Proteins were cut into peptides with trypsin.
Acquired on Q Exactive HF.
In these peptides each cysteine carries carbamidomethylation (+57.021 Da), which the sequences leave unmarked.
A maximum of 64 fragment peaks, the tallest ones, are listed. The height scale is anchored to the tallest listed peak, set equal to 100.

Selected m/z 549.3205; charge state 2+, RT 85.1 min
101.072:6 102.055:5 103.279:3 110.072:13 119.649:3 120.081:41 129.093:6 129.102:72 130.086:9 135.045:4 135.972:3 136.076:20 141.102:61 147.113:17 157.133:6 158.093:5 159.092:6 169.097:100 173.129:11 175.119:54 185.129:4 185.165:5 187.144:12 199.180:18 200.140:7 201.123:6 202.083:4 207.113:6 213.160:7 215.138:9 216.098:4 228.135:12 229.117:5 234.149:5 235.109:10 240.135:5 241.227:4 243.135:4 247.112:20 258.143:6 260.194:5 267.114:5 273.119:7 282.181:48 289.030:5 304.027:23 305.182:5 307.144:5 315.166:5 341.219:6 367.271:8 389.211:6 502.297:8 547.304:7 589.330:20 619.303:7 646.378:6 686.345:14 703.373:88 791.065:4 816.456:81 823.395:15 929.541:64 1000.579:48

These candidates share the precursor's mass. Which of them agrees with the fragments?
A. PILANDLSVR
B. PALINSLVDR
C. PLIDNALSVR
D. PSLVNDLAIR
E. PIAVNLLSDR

Option B. Matching b and y ions: 4 for A, 10 for B, 2 for C, 2 for D and 4 for E.

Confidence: confident
Peak identities:
ion	m/z
b2	169.10
y6	703.37
y7	816.46
y8	929.54
a2	141.10
y1	175.12
y9	1000.58
b3	282.18
y5	589.33
y6-NH3	686.35
IN internal	228.14
SL-CO internal	173.13
y4	502.30
IN-CO internal	200.14
LV internal	213.16
y2-NH3	273.12
SL internal	201.12
LIN internal	341.22
AL-CO internal	157.13
y3	389.21
LV-CO internal	185.17
y1-NH3	158.09
INS internal	315.17
NS internal	202.08
AL internal	185.13